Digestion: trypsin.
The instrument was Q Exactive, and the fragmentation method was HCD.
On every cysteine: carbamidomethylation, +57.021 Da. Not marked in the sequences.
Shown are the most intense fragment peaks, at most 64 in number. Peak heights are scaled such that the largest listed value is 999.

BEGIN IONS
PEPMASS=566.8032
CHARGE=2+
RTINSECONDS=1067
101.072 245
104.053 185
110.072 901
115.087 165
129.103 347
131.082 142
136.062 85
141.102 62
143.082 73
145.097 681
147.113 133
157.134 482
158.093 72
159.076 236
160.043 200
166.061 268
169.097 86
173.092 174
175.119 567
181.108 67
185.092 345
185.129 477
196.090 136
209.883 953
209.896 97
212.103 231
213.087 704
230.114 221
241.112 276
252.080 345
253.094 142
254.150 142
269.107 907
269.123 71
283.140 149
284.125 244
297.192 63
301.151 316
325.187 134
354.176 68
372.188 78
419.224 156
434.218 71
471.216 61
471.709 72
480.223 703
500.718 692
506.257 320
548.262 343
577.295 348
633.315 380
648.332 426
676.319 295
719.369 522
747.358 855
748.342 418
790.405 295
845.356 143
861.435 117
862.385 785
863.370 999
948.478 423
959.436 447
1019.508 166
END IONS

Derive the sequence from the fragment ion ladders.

Precursor m/z 566.8032, charge 2+, neutral mass 1131.592 Da.

Take water plus a proton (19.018) as the start and read the y series from the C-terminus:
y1 147.113: +128.095 = K
y(n) 419.224: +272.111 = unidentified residues
y(n) 506.257: +87.033 = S
y(n) 577.295: +71.038 = A
y(n) 648.332: +71.037 = A
y(n) 719.369: +71.037 = A
y(n) 790.405: +71.036 = A
y(n) 861.435: +71.030 = A
y(n) 948.478: +87.043 = S
y(n) 1019.508: +71.030 = A
The last y ion falls 113.09 short of MH+, which corresponds to L/I

These steps get as far as LASAAAAAS[272.111]K, leaving the gaps open. Mass does not tell L from I, so L stands for either.

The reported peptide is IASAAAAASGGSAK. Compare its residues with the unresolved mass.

Gap 272.111 -> GGSA (272.112)
Its calculated mass is 1131.588 Da, and the precursor gives 1131.592.

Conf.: 0.99
Identified fragments:
719.369: y9
157.134: a2
185.129: b2
648.332: y8
948.478: y12
577.295: y7
129.103: y1-H2O
506.257: y6
301.151: internal ASAA
790.405: y10
212.103: internal ASA-H2O
230.114: internal ASA
1019.508: y13
419.224: y5
254.150: b3-H2O
325.187: b4-H2O
147.113: y1
861.435: y11